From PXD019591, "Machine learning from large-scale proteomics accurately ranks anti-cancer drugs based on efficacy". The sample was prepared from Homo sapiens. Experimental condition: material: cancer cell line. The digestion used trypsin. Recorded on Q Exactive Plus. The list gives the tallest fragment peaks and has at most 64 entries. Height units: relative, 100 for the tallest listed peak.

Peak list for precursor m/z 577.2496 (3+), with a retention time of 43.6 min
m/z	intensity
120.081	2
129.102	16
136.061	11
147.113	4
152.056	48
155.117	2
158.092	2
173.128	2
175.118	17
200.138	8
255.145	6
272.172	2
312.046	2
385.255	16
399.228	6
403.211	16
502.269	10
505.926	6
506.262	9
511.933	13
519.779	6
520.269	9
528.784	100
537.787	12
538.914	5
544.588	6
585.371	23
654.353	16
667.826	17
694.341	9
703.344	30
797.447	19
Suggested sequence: KAS[Phospho]FDHS[Phospho]PDSLPLR
Certainty: highly likely, 90%
Mods: phosphorylation on S3 and phosphorylation on S7 | Molecular formula: C69H110N20O28P2 | Calculated mass: 1728.7274 Da | Precursor error: -0.2 ppm | Explained intensity: 24% | Cleavages seen: 5 of 13 | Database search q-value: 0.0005 | From protein: Lysine-specific histone demethylase 2 (KDM1B, Q8NB78) | Residues: 11-24 | Precursor neutral mass: 1728.727 Da | Stretches of unproven order: K1-A2, S3-S7, P8-D9, S10-L11, P12-L13
Labelled peaks:
mz,ion
175.118,y1
385.255,y3
585.371,y5
797.447,y7
399.228,y7(2+)
200.138,b2
158.092,y1-NH3
502.269,y9-H3PO4(2+)
544.588,precursor-H3PO4(3+)
120.081,F immonium